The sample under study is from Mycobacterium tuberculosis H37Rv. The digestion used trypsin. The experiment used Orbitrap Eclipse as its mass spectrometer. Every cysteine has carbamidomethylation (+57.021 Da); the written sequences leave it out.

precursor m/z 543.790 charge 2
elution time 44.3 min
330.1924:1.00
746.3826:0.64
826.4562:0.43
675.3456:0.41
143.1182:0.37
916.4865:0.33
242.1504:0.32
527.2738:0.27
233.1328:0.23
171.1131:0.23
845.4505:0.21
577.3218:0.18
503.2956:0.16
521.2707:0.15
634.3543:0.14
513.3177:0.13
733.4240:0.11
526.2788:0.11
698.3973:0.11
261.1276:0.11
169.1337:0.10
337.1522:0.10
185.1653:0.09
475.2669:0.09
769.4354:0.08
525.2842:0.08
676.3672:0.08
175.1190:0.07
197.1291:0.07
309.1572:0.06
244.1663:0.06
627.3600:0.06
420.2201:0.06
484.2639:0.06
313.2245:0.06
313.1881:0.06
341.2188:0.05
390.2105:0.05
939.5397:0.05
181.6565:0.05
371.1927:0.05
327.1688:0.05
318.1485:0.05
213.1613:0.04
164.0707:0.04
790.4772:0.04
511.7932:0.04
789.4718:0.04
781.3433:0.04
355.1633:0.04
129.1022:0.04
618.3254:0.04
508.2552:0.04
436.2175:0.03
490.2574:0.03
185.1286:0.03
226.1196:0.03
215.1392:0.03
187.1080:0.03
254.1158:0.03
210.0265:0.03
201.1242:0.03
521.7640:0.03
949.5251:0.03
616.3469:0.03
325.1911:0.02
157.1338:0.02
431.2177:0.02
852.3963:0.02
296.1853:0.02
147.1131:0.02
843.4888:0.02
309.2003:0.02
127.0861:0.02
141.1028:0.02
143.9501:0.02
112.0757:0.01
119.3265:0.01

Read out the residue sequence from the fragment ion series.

Precursor m/z = 543.790, charge = 2+, neutral mass = 1085.565 Da.

y series, read from the C-terminus, starting from water plus a proton (19.018):
y1 175.1190: +156.1012 = R
y? 513.3177: +338.1987 = a stretch that the mass alone does not identify
y? 627.3600: +114.0423 = N
y? 698.3973: +71.0373 = A
y? 769.4354: +71.0381 = A
y? 826.4562: +57.0208 = G
y? 939.5397: +113.0835 = L/I
From the final y ion to the whole peptide (MH+): 147.03 = M(+15.99)

Reading the b ions from the N-terminus, with a proton (1.007) as the start:
b2 261.1276: +260.1203 = perhaps L/I + M(+15.99), or P + Y (order unknown)
b3 318.1485: +57.0209 = G

From these steps alone: M(+15.99)LGAAN[338.1987 Da]R. L is written for L/I.

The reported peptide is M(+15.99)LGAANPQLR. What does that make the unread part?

PQL weighs 338.195, for the gap of 338.1987.
Whole peptide: calculated 1085.565 Da, measured 1085.565.

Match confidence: very strong
Fragment assignments:
- 175.1190: y1+
- 197.1291: b2-CH4SO+
- 233.1328: a2+
- 261.1276: b2+
- 318.1485: b3+
- 325.1911: b4-CH4SO+
- 511.7932: p-CH4SO++
- 513.3177: y4+
- 627.3600: y5+
- 698.3973: y6+
- 769.4354: y7+
- 826.4562: y8+
- 939.5397: y9+
Looks chimeric with: AVAVAGDISQR (2+), giving b2+ 171.1131, b3+ 242.1504, b4+ 341.2188, y3+ 390.2105, y4+ 503.2956, y5+ 618.3254, y6+ 675.3456, y7+ 746.3826, y8+ 845.4505, y9+ 916.4865